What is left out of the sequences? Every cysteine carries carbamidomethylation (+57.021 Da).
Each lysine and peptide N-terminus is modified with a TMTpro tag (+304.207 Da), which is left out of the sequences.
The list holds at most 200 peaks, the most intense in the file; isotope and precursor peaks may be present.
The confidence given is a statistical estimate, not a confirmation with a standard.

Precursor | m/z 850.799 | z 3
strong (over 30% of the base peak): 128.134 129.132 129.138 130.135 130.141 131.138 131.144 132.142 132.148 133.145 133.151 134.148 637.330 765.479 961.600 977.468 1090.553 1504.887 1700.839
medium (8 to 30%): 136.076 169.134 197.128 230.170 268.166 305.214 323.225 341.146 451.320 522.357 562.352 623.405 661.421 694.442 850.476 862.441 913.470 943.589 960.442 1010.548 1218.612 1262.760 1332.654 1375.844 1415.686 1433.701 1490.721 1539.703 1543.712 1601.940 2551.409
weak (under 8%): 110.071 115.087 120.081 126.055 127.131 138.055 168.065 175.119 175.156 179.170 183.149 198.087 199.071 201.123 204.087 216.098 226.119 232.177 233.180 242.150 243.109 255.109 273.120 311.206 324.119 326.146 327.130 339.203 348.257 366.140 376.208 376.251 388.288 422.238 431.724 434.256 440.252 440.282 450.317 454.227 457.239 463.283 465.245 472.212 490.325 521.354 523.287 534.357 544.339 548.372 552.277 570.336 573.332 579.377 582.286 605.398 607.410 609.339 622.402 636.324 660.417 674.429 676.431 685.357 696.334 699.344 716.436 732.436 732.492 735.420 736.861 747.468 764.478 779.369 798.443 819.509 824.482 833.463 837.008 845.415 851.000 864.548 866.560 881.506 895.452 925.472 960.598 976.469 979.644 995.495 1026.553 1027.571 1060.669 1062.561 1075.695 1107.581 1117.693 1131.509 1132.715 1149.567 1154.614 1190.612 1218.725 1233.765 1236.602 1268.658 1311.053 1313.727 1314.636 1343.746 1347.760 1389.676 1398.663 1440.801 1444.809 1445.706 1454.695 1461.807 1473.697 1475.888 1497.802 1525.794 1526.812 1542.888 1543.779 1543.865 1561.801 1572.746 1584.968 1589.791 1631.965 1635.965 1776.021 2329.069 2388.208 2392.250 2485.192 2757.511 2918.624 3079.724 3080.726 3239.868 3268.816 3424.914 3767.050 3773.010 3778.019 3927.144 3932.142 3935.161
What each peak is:
mz,ion
961.600,y7
128.134,reporter ion
129.132,reporter ion
131.138,reporter ion
130.135,reporter ion
131.144,reporter ion
130.141,reporter ion
129.138,reporter ion
134.148,reporter ion
132.142,reporter ion
133.151,reporter ion
133.145,reporter ion
132.148,reporter ion
977.468,b6
637.330,b3
1090.553,b7
765.479,y5
451.320,y1
623.405,y3
522.357,y2
694.442,y4
169.134,int(VP-CO)
1218.612,b8
862.441,b5
1415.686,b10-H2O
197.128,int(VP)
268.166,int(PVA)
943.589,y7-H2O
960.442,b6-NH3
341.146,int(PQD)
1433.701,b10
1490.721,b11
305.214,tag ion
913.470,b6-CH4SO
1332.654,b9
216.098,int(NT)
1589.791,b12
523.287,b2
339.203,int(PVAA)
573.332,b3-CH4SO
1154.614,b8-CH4SO
376.251,b1
1026.553,b7-CH4SO
864.548,y6
747.468,y5-H2O
1473.697,b11-NH3
226.119,int(PQ)
1117.693,y9
273.120,int(NTG)
845.415,b5-NH3
1314.636,b9-H2O
1525.794,b12-CH4SO
798.443,b5-CH4SO
348.257,a1
243.109,int(QN)
1561.801,a12
454.227,int(PQDL)
1268.658,b9-CH4SO
198.087,int(NT-H2O)
609.339,a3
242.150,int(LQ)
582.286,int(PQDLQ)
255.109,int(NTG-H2O)
440.252,int(PVAAT)
696.334,int(PQDLQN)
1062.561,a7
676.431,y4-H2O
127.131,reporter ion
605.398,y3-H2O
457.239,int(LQNT)
1060.669,y8
1190.612,a8
Matches:
  AM[Oxidation]NPQDLQNTGVPVAATAK | firm
Mods: oxidation on M2
Elemental formula: C97[13C]14H186N26[15N]4O35S
Matched intensity: 71%
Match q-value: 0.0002
Observed mass: 2549.375 Da

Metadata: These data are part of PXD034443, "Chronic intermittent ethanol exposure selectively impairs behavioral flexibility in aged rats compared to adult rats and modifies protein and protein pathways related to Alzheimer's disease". The biological source of the sample is Rattus norvegicus. Sample details: material: hippocampus; time: aged (70 weeks old at start); tmt mix: ethanol gavage and water gavage rats; fraction: 1. The peptides come from proteins digested with trypsin. The data come from Q Exactive HF.